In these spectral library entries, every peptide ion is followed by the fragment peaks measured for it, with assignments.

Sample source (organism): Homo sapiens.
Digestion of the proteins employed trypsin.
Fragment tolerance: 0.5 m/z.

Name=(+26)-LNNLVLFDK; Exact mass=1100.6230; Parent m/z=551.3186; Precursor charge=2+
Product m/z	I(rel) %	Annotation
176.01	2.9
199.08	2.3
213.28	2.8
225.94	14.1
243.99	3.3
254.06	14.4	b2
255.09	8.8
259.42	3.7
262.11	40.6	y2
289.39	4.2
304.15	4.0
307.38	4.3
319.04	2.8
351.35	6.5
368.19	54.5	b3
374.23	5.3
409.22	36.7	y3
410.26	13.0	y3 13C
419.26	11.8
429.51	9.7
436.18	27.0
456.13	14.4
464.25	11.0	b4-NH3
465.06	12.0
481.19	32.8	b4
519.18	16.7
520.55	19.1
522.14	84.6	y4
533.38	87.5
534.50	64.4
542.80	66.5
563.28	12.3	b5-NH3
580.14	44.7
621.36	100.0	y5
622.41	34.8	y5 13C
655.48	3.7
667.97	3.8
676.55	15.6
693.37	18.7	b6
694.40	16.6
697.78	4.7
712.00	6.3
734.44	39.5	y6
735.38	16.2	y6 13C
744.85	4.8
751.99	4.3
781.28	2.5
796.64	2.8
813.40	2.9
823.30	5.4
831.40	3.2	y7-NH3
840.14	6.3
841.05	5.8
848.47	97.8	y7
849.49	26.2	y7 13C
858.53	3.5
889.59	2.2
938.40	4.5	b8-NH3
943.43	3.8
945.55	4.6	y8-NH3
946.27	5.6
962.35	3.9
973.47	7.8
1013.43	5.5
$$$$
Match confidence: fairly confident

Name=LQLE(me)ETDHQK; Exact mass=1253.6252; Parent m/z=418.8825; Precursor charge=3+
Product m/z	I(rel) %	Annotation
131.15	2.8
152.10	1.1
206.79	3.3	y3++
208.07	4.5
225.20	11.5	b2-NH3
229.13	1.5
235.65	1.1
242.04	8.6	b2
257.10	3.0	y2-H2O
266.10	1.3
275.25	1.5
305.73	1.3
314.48	1.1
316.98	2.5
341.02	1.7
355.38	2.4	b3
406.81	3.9
407.48	11.6
409.46	2.9
410.99	2.6
432.97	2.2
434.75	2.5
442.03	5.8
450.78	3.9	y7++
498.27	12.4	b4
498.94	3.8
507.31	100.0	y8++
507.97	49.2
553.75	3.7
563.04	47.9
563.99	3.5
571.34	13.0	y9++
571.95	3.1
602.37	1.9
628.53	3.9
739.66	2.2
757.33	4.8	y6
758.53	1.7	y6 13C
885.20	1.1
$$$$
Match confidence: fairly confident

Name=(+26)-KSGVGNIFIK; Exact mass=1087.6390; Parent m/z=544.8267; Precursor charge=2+
Product m/z	I(rel) %	Annotation
171.11	1.4
175.10	1.4
217.13	1.2
239.17	1.5
260.15	2.2	y2
288.25	3.3
300.17	2.2
323.85	1.2
327.97	2.5
359.93	1.2
373.29	1.9
398.31	2.2	b4
405.54	1.9
407.38	2.3	y3
417.36	4.7
418.58	2.6
428.57	2.1
459.66	3.9
466.99	7.5
488.47	10.3
523.48	7.5
526.45	9.5
527.38	15.2
528.38	7.8
536.12	100.0	prec-H2O++
536.85	34.4
537.61	5.7
583.47	1.1
587.55	3.8
601.27	6.1
602.40	1.3
665.47	2.9	b7-NH3
672.41	4.2
682.50	3.0	b7
683.63	1.8
691.51	3.8	y6
692.46	3.1
702.46	4.4
703.32	2.2
726.50	1.4
758.57	1.0
771.48	1.3
789.49	11.3
790.52	3.8
812.55	3.9	b8-NH3
813.57	2.8
829.57	8.4	b8
830.61	3.4
845.49	1.9
847.52	6.2	y8
848.59	2.8	y8 13C
914.58	2.7	a9
918.59	5.7
919.62	2.5
925.57	2.5	b9-NH3
934.55	8.7	y9
935.57	4.6	y9 13C
942.63	5.6	b9
943.60	3.9	b9 13C
$$$$
Match confidence: fairly confident

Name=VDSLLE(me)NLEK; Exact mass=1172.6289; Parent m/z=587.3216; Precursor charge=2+
Product m/z	I(rel) %	Annotation
184.15	1.7
215.13	7.2	b2
229.62	2.3
248.13	2.5
258.90	2.4
276.20	5.0	y2
284.16	2.9	b3-H2O
285.27	2.9
302.09	1.9	b3
340.26	3.5
352.24	2.3
369.20	4.8
373.17	3.5
389.25	6.6	y3
397.13	15.7	b4-H2O
398.25	3.7	b4-H2O 13C
415.08	3.9	b4
429.17	4.3
471.26	17.8	y8-H2O++
472.21	3.5
480.70	4.9
490.03	3.2
503.28	17.4	y4
510.50	12.7
528.05	11.3	b5
567.87	3.4
569.32	26.0
570.37	15.5
577.96	14.7
578.63	100.0	prec-H2O++
579.67	4.1
628.52	3.4
646.22	50.4	y5
647.22	11.4	y5 13C
648.85	1.7
653.47	3.9
671.36	7.2	b6
717.78	3.4
742.52	4.0
746.25	2.6
756.87	2.9
759.36	59.2	y6
760.48	15.6	y6 13C
767.35	5.7	b7-H2O
785.20	5.0	b7
824.42	2.1
872.40	2.8	y7
881.00	7.9
881.68	2.6
888.03	2.0
896.13	2.0
897.41	2.3
898.33	3.0	b8
941.97	2.2
959.40	47.1	y8
960.54	5.8	y8 13C
962.60	2.9
976.93	2.2
1009.50	8.5	b9-H2O
1010.54	3.4
1011.33	4.8
1027.41	6.7	b9
1028.41	5.2	b9 13C
1074.42	4.8	y9
$$$$
Match confidence: fairly confident